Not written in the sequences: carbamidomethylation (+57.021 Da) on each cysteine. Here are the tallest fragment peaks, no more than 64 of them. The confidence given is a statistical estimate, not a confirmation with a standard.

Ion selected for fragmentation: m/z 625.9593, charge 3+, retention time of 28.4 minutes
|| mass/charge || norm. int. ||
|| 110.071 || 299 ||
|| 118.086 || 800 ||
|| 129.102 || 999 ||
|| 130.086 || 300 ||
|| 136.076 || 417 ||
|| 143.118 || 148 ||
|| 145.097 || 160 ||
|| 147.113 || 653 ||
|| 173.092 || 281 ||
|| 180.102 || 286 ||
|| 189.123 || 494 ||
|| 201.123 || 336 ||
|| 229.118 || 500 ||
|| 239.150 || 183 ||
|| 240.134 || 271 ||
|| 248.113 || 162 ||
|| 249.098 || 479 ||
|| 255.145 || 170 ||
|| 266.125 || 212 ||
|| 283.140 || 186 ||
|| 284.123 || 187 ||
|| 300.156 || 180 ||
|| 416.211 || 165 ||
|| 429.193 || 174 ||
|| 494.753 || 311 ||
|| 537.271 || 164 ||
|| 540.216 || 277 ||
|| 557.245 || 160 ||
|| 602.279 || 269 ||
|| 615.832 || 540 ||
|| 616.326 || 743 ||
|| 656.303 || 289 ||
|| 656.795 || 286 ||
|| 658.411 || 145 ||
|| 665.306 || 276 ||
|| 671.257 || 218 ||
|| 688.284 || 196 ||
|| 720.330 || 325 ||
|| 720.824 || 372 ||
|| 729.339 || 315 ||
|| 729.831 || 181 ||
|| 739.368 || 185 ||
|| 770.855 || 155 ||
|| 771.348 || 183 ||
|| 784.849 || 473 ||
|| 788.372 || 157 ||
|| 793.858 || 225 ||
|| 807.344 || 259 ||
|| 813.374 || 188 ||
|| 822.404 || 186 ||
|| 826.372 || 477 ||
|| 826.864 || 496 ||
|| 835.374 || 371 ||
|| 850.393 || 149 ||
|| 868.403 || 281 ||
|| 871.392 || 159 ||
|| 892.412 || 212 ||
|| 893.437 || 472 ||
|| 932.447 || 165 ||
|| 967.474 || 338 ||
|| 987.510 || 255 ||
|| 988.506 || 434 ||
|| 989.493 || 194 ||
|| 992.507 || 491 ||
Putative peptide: QHYQMIQREDQETAV (confident)
Formula: C78H122N24O28S; Error: -1.1 ppm; Share of listed intensity explained: 36%; Bonds covered: 9 of 14; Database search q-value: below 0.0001; Residues the ladder does not order: Q1-H2, I6-D10
Fragment ions: 118.086 = y1, 189.123 = y2, 266.125 = b2, 429.193 = b3, 557.245 = b4, 688.284 = b5, 665.306 = b10 2+, 729.339 = b11 2+, 793.858 = b12 2+, 248.113 = b2-H2O, 249.098 = b2-NH3, 540.216 = b4-NH3, 671.257 = b5-NH3, 656.303 = b10-H2O 2+, 656.795 = b10-NH3 2+, 720.330 = b11-H2O 2+, 720.824 = b11-NH3 2+, 784.849 = b12-H2O 2+, 835.374 = b13-H2O 2+, 871.392 = b14-NH3 2+, 110.071 = imm H, 136.076 = imm Y

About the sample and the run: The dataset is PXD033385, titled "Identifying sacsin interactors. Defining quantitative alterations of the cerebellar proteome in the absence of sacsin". The study's record names Homo sapiens and Mus musculus. Sample details: strain: C57BL/6; material: cerebellum; genotype: wild type; extract: whole tissue lysate (8 M urea); method: Orbitrap Exploris 480. Digestion of the proteins employed trypsin. Fragmentation type: HCD.